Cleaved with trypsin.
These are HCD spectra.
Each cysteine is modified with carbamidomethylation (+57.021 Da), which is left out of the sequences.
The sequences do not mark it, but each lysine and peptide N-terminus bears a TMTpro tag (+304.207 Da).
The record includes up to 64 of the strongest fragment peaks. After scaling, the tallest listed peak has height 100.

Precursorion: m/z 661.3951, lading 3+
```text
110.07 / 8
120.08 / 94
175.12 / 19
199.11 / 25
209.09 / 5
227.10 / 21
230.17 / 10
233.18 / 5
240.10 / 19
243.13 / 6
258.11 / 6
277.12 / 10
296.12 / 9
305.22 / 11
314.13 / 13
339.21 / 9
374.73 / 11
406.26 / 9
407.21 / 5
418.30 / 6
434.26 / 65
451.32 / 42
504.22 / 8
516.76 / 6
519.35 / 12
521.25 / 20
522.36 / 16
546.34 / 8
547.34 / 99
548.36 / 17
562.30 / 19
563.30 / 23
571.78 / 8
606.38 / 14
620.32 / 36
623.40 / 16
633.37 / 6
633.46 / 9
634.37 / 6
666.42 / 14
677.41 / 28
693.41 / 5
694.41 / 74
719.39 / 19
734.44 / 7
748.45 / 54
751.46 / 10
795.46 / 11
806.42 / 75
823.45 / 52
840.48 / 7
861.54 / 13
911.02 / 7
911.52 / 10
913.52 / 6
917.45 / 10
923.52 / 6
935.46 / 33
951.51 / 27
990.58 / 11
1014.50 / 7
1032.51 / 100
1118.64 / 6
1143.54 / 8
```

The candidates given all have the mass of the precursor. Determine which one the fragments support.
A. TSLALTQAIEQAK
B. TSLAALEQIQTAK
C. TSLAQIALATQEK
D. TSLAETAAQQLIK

TSLAALEQIQTAK, choice B.

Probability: 98%
Ion assignments:
- 451.32: y1
- 522.36: y2
- 623.40: y3
- 751.46: y4
- 406.26: b1
- 606.38: b3
- 677.41: b4
- 748.45: b5
- 861.54: b6
- 990.58: b7
- 1118.64: b8
- 734.44: y4-17
- 305.22: cleaved tag
Probably mixed in: EIFEQPESVVNTMR (3+), giving y1 175.12, y3 407.21, y4 521.25, b2 547.34, y5 620.32, b3 694.41, y6 719.39, y7 806.42, b4 823.45, y8 935.46, b5 951.51, y9 1032.51